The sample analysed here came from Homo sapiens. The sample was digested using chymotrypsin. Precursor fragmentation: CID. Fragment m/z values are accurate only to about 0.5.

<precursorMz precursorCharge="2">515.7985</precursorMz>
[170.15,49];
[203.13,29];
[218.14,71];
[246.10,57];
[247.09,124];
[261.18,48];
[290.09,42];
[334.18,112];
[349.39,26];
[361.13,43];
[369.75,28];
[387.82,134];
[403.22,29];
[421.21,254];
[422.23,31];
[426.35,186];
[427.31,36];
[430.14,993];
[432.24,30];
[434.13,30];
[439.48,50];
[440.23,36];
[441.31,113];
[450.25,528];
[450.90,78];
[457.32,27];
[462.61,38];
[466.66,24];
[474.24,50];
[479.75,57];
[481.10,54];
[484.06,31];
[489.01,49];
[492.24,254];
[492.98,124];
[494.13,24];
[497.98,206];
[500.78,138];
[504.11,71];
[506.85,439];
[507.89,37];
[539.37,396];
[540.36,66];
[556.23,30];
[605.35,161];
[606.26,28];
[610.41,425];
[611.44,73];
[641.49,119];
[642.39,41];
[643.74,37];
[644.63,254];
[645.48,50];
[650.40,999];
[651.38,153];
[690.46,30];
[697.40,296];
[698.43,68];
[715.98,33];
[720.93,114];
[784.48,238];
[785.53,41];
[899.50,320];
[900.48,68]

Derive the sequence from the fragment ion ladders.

Since the precursor at m/z 515.7985 has charge 2+, its neutral mass is 1029.582 Da.

Start at 19.018 (water plus a proton) and follow the y series from the C-terminus:
y2 247.09: +228.07 = a gap consistent with D + L/I, or E + V, or M + P, or N + N
y3 334.18: +87.09 = S
y4 421.21: +87.03 = S
y5 492.24: +71.03 = A
y6 605.35: +113.11 = L/I
MH+ exceeds the last y ion by 425.24, corresponding to a gap that this step does not resolve

In the b series, reading runs from the N-terminus and begins at a proton (1.007):
b? 426.35: +425.34 = a gap that this step does not resolve
b? 539.37: +113.02 = L/I
b? 610.41: +71.04 = A
b? 697.40: +86.99 = S
b? 784.48: +87.08 = S
b? 899.50: +115.02 = D
From: last b ion; to: whole peptide (MH+ - H2O); difference: 113.08 = L/I

These steps get as far as <gap 425.34>LASSDL, leaving the gaps open. L stands for leucine or isoleucine, which have the same mass.

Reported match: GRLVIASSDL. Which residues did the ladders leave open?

- GRLV: calculated 425.275, observed 425.34
The peptide's calculated mass is 1029.582 Da.

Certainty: high, 99%
Matched peaks:
247.09	y2
334.18	y3
403.22	y4-H2O
421.21	y4
422.23	y4 isotope
426.35	b4
427.31	b4 isotope
450.25	b9²⁺
474.24	y5-H2O
492.24	y5
506.85	p-H2O²⁺
539.37	b5
540.36	b5 isotope
605.35	y6
606.26	y6 isotope
610.41	b6
611.44	b6 isotope
697.40	b7
698.43	b7 isotope
784.48	b8
785.53	b8 isotope
899.50	b9
900.48	b9 isotope